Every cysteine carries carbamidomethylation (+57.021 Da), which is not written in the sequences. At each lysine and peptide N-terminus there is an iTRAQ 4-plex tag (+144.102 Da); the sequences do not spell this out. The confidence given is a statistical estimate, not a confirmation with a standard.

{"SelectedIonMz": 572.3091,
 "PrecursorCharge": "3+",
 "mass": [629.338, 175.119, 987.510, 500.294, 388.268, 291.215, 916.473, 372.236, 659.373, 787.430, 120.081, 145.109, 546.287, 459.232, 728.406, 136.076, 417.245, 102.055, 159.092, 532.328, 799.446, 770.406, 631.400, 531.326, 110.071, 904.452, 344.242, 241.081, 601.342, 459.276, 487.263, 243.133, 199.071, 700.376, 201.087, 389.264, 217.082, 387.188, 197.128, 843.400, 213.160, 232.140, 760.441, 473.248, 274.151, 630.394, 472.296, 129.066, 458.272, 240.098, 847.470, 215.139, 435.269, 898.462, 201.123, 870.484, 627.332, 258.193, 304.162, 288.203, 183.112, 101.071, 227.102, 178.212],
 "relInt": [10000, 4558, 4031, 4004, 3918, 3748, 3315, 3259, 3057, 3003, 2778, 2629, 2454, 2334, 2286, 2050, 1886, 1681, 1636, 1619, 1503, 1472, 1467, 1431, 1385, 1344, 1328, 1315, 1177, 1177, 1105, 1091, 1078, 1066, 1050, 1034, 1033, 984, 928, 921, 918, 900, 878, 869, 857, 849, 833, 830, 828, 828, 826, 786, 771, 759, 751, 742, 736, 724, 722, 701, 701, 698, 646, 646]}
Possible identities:
#1 GGLQEVAEQLELER: 0.99
PTMs: only the fixed ones
Molecular formula: C70[13C]3H123N20[15N]O26
Backbone bonds with an ion: 11 of 13
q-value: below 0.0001
Source protein: CCR4-NOT transcription complex subunit 7 (Cnot7, Q60809)
Residues: 207-220
Measured neutral mass: 1713.905 Da
Residues the ladder does not order: G1-L3
Labelled peaks:
629.338,b5
175.119,y1
987.510,y8
500.294,b4
916.473,y7
372.236,b3
659.373,y5
787.430,y6
145.109,cleaved tag
546.287,y4
728.406,b6
417.245,y3
102.055,immonium E
799.446,b7
770.406,y6-NH3
344.242,a3
601.342,a5
243.133,internal LE
201.087,internal AE
472.296,a4
215.139,internal LE-CO
898.462,y7-H2O
304.162,y2
101.071,immonium Q

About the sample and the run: The sample was sourced from Mus musculus. Sample details: material: sperm; itraq mix: Cmtm4 knockout and wild type. The sample was digested using trypsin. Instrument | Q Exactive.